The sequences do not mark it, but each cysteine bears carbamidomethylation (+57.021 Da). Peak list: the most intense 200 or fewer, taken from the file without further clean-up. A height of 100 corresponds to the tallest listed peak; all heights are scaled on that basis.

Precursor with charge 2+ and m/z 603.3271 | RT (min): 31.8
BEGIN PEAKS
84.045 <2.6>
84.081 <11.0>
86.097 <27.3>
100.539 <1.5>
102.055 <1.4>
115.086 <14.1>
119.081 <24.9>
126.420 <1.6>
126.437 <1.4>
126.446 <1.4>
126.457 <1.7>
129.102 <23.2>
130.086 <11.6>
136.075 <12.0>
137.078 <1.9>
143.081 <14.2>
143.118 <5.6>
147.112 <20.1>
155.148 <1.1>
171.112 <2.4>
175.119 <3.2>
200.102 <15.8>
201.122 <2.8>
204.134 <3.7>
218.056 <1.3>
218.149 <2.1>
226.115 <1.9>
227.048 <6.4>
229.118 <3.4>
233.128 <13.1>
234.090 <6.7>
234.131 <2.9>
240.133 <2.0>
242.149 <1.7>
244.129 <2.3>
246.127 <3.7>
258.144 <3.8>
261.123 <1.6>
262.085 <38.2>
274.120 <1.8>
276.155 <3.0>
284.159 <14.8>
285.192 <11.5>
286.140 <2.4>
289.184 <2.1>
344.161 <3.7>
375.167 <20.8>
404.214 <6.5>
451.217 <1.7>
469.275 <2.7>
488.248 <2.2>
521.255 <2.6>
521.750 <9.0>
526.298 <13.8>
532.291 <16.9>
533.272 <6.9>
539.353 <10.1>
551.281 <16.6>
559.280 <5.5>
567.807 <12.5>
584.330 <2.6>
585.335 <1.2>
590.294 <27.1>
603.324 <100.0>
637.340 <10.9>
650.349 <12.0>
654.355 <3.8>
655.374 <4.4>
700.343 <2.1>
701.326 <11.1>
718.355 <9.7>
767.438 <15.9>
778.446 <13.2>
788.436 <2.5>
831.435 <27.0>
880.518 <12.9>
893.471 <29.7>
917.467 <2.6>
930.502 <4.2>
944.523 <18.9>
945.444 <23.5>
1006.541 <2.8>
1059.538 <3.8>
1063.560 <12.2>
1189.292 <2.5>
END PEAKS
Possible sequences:
1. AAGLDKVFGAEK	good, 90%
Molecular formula: C54H88N14O17
Intensity explained: 46%
Bonds covered: 10 of 11
Protein match: RRM domain-containing protein (SMACR_00702, A0A8S8ZWS9)
Position in protein: 228-239
Species: Sordaria macrospora
Neutral mass: 1204.640 Da
Labelled peaks: y1 (147.112), y2 (276.155), y4 (404.214), y5 (551.281), y6 (650.349), y7 (778.446), y8 (893.471), y10^2 (532.291), y11^2 (567.807), b2 (143.081), b3 (200.102), b7 (655.374), b10 (930.502), b11 (1059.538), y1-18 (129.102), y1-17 (130.086), y2-18 (258.144), y5-18 (533.272), a2 (115.086), precursor^2 (603.324), int AGL (242.149), int GLD (286.140), immonium E-18 (84.045), immonium K-17 (84.081), immonium L/I (86.097), immonium E (102.055)
Apparently also in the isolation window: TCILQGPM(ox)AAK (2+), giving y2 (218.149), b2 (262.085), y3 (289.184), b3 (375.167), y6 (590.294), y7 (718.355), y8 (831.435), y9 (944.523)

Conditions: Sample origin: Sordaria macrospora. Sample conditions: strain: R19027 (wild type); genotype: wild type; genome: PRJNA391581; material: mycelium; time: 7 days; medium: BMM liquid medium; method: trypsin digestion, pH 8. The digest was prepared with trypsin.